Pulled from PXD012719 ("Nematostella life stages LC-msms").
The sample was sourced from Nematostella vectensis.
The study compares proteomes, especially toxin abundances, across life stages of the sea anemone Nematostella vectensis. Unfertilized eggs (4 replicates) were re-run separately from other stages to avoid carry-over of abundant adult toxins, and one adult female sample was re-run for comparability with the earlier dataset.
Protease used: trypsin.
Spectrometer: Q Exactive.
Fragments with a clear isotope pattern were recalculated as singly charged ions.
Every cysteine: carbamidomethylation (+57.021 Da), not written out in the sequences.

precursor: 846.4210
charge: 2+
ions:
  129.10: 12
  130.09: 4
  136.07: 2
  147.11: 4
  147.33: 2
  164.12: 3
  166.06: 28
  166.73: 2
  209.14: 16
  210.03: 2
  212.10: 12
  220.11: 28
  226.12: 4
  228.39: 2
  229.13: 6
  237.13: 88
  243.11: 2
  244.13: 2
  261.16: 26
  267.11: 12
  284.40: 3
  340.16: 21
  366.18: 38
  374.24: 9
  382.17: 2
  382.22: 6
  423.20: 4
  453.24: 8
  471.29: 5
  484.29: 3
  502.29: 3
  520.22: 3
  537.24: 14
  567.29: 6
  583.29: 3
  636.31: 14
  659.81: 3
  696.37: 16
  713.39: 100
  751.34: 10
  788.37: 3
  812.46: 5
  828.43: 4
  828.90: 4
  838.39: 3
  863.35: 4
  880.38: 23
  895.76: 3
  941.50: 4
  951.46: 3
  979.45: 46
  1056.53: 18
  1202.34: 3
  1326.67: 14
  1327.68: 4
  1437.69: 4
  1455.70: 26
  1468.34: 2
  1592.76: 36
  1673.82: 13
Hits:
  VHEGNVDEVPNQLNK [99%]
PTMs: none; Molecular formula: C71H114N22O26; Calculated mass: 1690.8275 Da; Error: -0.0 ppm; Intensity explained: 82%; Bonds covered: 13 of 14; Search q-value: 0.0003; Protein's organism: Nematostella vectensis; Order taken from the database: P10-N11
Peaks accounted for: y1-H2O at 129.10, y1-NH3 at 130.09, y1 at 147.11, a2 at 209.14, int(PN) at 212.10, b2 at 237.13, int(NQ) at 243.11, y2-NH3 at 244.13, y2 at 261.16, int(HE) at 267.11, int(PNQ) at 340.16, b3 at 366.18, y3 at 374.24, b4 at 423.20, int(PNQL) at 453.24, y4-H2O at 484.29, y4 at 502.29, b5-NH3 at 520.22, b5 at 537.24, int(PNQLN) at 567.29, b6 at 636.31, b12²⁺ at 659.81, y6-NH3 at 696.37, y6 at 713.39, b7 at 751.34, y14-NH3²⁺ at 788.37, y7 at 812.46, b8-NH3 at 863.35, b8 at 880.38, y8 at 941.50, a9 at 951.46, b9 at 979.45, y9 at 1056.53, y12 at 1326.67, y13-H2O at 1437.69, y13 at 1455.70, y14 at 1592.76